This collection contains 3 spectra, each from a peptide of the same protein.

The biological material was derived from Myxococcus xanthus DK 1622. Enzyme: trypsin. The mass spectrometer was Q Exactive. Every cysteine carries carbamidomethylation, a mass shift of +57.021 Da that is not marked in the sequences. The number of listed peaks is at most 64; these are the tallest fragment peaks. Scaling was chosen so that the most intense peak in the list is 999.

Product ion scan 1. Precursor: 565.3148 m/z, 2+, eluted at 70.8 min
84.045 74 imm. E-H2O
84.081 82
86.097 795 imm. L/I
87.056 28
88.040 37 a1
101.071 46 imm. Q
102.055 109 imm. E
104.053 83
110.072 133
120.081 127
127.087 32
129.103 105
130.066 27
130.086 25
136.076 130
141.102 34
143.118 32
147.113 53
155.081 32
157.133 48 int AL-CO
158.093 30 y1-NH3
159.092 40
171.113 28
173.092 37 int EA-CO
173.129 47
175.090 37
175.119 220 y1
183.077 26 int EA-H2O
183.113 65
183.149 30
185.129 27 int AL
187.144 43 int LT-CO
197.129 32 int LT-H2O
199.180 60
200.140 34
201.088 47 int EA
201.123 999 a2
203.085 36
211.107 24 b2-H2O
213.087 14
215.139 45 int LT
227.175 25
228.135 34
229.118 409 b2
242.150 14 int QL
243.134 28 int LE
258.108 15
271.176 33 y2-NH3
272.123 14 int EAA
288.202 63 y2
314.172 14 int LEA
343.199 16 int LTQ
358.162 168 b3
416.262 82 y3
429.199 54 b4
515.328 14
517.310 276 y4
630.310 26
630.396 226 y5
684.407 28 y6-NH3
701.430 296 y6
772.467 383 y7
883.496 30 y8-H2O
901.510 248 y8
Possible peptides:
- DLEAALTQLR	99%

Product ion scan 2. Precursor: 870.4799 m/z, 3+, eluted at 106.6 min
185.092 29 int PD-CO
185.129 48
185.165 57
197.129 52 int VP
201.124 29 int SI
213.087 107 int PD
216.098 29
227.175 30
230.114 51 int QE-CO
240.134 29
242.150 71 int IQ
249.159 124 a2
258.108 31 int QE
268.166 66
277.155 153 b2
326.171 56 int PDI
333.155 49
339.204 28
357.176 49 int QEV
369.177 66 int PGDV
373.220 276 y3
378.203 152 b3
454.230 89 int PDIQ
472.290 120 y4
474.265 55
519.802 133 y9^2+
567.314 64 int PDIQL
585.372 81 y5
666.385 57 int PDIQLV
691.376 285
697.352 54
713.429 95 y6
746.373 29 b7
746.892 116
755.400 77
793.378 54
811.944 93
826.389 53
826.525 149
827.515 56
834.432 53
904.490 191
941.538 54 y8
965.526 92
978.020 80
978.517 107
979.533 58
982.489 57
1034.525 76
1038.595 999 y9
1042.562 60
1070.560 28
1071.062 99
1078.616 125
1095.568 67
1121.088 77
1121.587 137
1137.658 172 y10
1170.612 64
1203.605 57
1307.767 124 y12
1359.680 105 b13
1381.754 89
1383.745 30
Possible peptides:
- YLTPGDVSIQEVGIVPDIQLVPTR	99%

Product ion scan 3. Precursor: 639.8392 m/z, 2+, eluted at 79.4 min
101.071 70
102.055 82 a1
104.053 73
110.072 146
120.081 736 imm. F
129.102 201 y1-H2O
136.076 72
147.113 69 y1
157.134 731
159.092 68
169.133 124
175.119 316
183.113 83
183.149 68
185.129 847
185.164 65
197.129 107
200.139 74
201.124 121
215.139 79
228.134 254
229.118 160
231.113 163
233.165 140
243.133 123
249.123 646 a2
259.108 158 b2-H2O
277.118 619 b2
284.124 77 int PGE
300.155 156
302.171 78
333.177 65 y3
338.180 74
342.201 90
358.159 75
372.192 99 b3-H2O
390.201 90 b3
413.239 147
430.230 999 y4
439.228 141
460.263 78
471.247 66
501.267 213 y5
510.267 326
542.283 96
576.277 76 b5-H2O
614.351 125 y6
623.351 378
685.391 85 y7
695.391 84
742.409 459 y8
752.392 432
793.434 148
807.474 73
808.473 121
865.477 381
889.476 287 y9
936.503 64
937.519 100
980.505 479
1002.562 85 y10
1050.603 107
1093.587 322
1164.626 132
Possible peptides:
- EFLFGALAPGEK	99%
Probably mixed in: LALDLEIATYR (2+, m/z 639.36): y1 175.119, b2 185.129, y2 338.180, b4 413.239, y3 439.228, y4 510.267, y5 623.351, y6 752.392, y7 865.477, y8 980.505, y9 1093.587, y10 1164.626

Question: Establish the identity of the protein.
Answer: Carboxyl-terminal protease family protein (MXAN_5808, Q1D078).

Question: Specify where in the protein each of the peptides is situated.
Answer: DLEAALTQLR (311-320), YLTPGDVSIQEVGIVPDIQLVPTR (444-467), EFLFGALAPGEK (693-704).

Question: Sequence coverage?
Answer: The covered part amounts to 46 of 1072 residues (4%).